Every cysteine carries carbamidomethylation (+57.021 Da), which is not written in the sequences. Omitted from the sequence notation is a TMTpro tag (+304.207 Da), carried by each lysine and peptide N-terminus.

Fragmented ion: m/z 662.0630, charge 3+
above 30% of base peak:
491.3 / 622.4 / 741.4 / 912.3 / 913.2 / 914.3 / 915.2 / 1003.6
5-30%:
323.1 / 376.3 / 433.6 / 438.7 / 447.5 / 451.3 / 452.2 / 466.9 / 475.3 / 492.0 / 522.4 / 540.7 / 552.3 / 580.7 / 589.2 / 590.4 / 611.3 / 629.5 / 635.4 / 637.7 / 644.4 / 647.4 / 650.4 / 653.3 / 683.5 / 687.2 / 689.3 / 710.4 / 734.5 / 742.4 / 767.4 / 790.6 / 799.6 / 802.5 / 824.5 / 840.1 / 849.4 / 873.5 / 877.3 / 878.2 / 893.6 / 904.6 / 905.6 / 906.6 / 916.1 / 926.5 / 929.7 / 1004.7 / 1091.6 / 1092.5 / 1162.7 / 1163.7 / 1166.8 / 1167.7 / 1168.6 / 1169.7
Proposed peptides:
1. KEDVYPVGTVLR 99%
Modifications: only the fixed ones
Chemical formula: C78[13C]14H152N18[15N]4O25
Backbone bonds with an ion: 5 of 11
Source protein: C4b-binding protein alpha chain (C4bpa, Q63514)
Position in protein: 282-293
Species: Rattus norvegicus
Measured neutral mass: 1983.167 Da
Annotation:
- b3++, 491.3
- b4++, 540.7
- b5++, 622.4
- y6, 644.4
- y7, 741.4
- y7 M+1, 742.4
- b9-H2O++, 790.6
- b9++, 799.6
- b10-H2O++, 840.1
- b10++ or b2-NH3, 849.4
- y8, 904.6
- y9, 1003.6
- y9 M+1, 1004.7

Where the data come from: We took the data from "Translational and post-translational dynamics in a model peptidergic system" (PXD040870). Organism of origin: Rattus norvegicus. Tissue lysed, trypsin digested, TMTpro 16-plex labelled and pooled; high pH reversed-phase fractionation (20 fractions) or TiO2/FeNTA phosphopeptide enrichment; nano-LC Orbitrap Fusion Lumos, SPS-MS3. Experimental condition: strain: Sprague Dawley; material: supraoptic nucleus (neuronal cell bodies); group: treatments mixed within TMT plex: control and 48 h water deprivation; fraction: 13. The proteins had been digested by trypsin. Mass spectrometer Orbitrap Fusion Lumos, fragmentation CID. The fragment scans are low resolution (about ±0.5 m/z).